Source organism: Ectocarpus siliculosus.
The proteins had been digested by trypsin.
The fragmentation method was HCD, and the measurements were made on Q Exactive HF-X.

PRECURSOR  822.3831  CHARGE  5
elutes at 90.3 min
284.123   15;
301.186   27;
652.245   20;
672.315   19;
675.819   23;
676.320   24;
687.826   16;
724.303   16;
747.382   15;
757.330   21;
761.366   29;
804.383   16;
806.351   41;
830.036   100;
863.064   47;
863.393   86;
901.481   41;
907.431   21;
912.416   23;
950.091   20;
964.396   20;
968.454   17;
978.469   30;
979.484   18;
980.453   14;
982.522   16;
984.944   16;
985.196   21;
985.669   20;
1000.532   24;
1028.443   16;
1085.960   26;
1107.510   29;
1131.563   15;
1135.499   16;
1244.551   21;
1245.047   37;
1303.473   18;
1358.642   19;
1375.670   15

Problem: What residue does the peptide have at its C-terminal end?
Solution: Lysine (K)

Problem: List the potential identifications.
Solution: {"ATEEQLKTVMENFVAFVDKC[Carbamidomethyl]C[Carbamidomethyl]AADDKEAC[Carbamidomethyl]FAVEGPK": 0.99}

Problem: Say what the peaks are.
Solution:
- y3 +GPK, 301.186
- y8, 907.431
- y9 +A, 978.469
- y10 +E, 1107.510
- y12^2+ +DK, 675.819
- y15^2+ +AAD, 804.383
- y17^2+ +C[Carbamidomethyl]C[Carbamidomethyl], 964.396
- y18^2+ +K, 1028.443
- y19^2+ +D, 1085.960
- y19^3+, 724.303
- y20^2+ +V, 1135.499
- y20^3+, 757.330
- y21^3+ +F, 806.351
- y22^2+ +A, 1244.551
- y22^3+, 830.036
- y23^3+ +V, 863.064
- y25^3+ +NF, 950.091
- b6, 672.315
- b9 +KTV, 1000.532
- b10 +M, 1131.563
- b12^2+ +EN, 687.826
- b13^2+ +F, 761.366
- b3-H2O, 284.123
- b9-H2O, 982.522
- y12^2+ 13C, 676.320
- y23^3+ 13C, 863.393
- y22^2+ 13C, 1245.047

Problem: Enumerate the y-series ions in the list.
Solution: y3, y8, y9, y10, y12, y15, y17, y18, y19, y20, y21, y22, y23 and y25.